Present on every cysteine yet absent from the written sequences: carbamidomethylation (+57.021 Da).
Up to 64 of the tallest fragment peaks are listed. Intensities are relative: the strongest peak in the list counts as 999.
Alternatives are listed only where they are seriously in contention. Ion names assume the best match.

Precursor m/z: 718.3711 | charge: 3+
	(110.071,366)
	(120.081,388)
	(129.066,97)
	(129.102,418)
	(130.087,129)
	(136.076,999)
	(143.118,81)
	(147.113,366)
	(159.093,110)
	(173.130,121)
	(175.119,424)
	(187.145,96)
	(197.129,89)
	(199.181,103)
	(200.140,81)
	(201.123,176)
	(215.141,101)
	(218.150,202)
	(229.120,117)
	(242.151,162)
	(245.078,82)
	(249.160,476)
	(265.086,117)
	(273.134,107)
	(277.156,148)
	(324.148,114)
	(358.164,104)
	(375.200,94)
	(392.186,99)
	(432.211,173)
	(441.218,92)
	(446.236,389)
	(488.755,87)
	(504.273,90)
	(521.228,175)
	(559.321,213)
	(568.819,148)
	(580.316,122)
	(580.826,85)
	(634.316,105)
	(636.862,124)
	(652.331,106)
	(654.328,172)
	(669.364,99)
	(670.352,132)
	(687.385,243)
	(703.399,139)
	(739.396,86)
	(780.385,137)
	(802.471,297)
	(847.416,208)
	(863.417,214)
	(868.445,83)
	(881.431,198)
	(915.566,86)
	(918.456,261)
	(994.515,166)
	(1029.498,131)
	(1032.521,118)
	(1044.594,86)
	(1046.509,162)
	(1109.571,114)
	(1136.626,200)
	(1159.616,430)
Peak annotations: y(1) = 147.113, y(4) = 504.273, y(7) = 847.416, y(8) = 918.456, y(9) = 1046.509, y(10) = 1159.616, b(2) = 324.148, b(6) = 652.331, b(7) = 780.385, b(8) = 881.431, b(8)(2+) = 441.218, b(9) = 994.515, y(1)-18 = 129.102, y(1)-17 = 130.087, y(9)-17 = 1029.498, b(6)-18 = 634.316, b(8)-18 = 863.417, b(8)-18(2+) = 432.211, b(9)-18(2+) = 488.755, int. DLE = 358.164, imm. H = 110.071, imm. W = 159.093
Peptide call: HWIASGQTLLQASQQDLEK (almost certain, 99%)
Molecular formula: C94H149N27O31
Calculated mass: 2152.0913 Da
Bonds covered: 10 of 18
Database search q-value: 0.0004
Precursor neutral mass: 2152.091 Da

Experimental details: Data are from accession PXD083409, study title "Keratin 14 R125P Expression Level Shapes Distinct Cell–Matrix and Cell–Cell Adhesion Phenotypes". Material from Homo sapiens was analysed. Conditions of this sample: material: integrin adhesion complexes from keratinocytes; time: 72 h culture; extract: DTBP-crosslinked integrin adhesion complex isolation, in-gel trypsin digestion. The proteins underwent trypsin digestion. Acquired on Q Exactive HF.